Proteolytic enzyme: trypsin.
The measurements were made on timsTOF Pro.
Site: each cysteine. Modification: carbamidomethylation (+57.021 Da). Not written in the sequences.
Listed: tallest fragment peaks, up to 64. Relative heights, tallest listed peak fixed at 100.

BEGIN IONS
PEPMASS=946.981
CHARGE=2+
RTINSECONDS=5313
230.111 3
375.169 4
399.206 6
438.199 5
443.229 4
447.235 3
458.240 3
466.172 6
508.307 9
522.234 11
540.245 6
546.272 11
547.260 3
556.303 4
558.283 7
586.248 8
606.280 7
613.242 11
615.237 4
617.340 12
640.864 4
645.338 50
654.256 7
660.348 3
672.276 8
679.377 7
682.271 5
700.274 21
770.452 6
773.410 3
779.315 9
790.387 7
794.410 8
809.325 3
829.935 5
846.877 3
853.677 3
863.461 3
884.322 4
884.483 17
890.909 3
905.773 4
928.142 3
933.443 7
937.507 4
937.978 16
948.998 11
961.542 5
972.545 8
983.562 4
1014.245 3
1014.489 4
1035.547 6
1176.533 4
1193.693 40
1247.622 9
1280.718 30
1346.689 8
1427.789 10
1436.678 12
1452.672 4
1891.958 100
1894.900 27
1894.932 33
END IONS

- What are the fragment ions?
  y4 (508.31), y6 +YV (770.45), y7 +N (884.48), y8 +V (983.56), y10 +PI (1193.69), y11 +S (1280.72), y11^2 (640.86), y12 +F (1427.79), y13^2 +C (794.41), y14^2 +A (829.94), b4 (466.17), b5 +F (613.24), b6 +S (700.27), b6-H2O (682.27), b7-H2O (779.32), a6 (672.28), p-H2O^2 (937.98), int. NYVY (540.25)

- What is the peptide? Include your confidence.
  SFACFSPIVNYVYVVK
Probability correct: 0.99
Runners-up: none
Probably mixed in: GPPFFVPDEQVQSLFGK, 2+, precursor 946.48. Ions: b5 (546.27), b6 (645.34), y6 (679.38), y9 (1035.55), y11 (1247.62), y12 (1346.69)